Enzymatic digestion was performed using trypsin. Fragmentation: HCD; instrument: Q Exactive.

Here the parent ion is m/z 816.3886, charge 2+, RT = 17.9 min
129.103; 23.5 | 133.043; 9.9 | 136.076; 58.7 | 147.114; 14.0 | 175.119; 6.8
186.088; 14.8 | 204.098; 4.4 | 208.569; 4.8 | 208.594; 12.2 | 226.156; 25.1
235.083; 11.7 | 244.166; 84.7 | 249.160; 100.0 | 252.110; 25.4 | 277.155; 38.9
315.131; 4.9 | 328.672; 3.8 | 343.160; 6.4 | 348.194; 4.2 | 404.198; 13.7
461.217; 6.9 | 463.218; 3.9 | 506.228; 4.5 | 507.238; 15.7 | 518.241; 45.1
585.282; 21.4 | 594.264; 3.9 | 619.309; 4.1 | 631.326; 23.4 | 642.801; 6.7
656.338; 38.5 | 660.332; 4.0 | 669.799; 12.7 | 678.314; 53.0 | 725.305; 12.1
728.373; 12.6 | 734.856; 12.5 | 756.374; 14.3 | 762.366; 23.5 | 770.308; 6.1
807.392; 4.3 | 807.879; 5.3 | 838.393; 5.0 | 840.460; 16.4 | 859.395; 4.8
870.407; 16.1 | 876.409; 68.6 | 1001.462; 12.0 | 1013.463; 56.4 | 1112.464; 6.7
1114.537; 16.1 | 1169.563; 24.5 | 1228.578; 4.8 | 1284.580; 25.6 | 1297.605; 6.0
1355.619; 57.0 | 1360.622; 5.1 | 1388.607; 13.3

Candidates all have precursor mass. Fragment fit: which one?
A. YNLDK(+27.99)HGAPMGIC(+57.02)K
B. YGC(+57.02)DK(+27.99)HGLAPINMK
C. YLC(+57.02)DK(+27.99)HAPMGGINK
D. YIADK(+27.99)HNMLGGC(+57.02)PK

D; YIADK(+27.99)HNMLGGC(+57.02)PK.

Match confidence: 90%
Assignments:
ion	m/z
y1	147.114
y2	244.166
y3	404.198
y4	461.217
y5	518.241
y6	631.326
y7	762.366
y8	876.409
y9	1013.463
y9^2	507.238
y10	1169.563
y10^2	585.282
y11	1284.580
y11^2	642.801
y12	1355.619
y12^2	678.314
y13^2	734.856
b2	277.155
b3	348.194
b4	463.218
b5	619.309
b6	756.374
b7	870.407
b8	1001.462
b9	1114.537
b11	1228.578
b12	1388.607
y1-H2O	129.103
y2-H2O	226.156
y12-NH3^2	669.799
a2	249.160
a6	728.373
a12	1360.622
prec-H2O^2	807.392
prec-NH3^2	807.879
internal HN	252.110
internal ADK(+27.99)	343.160
immonium C(cam)	133.043
immonium Y	136.076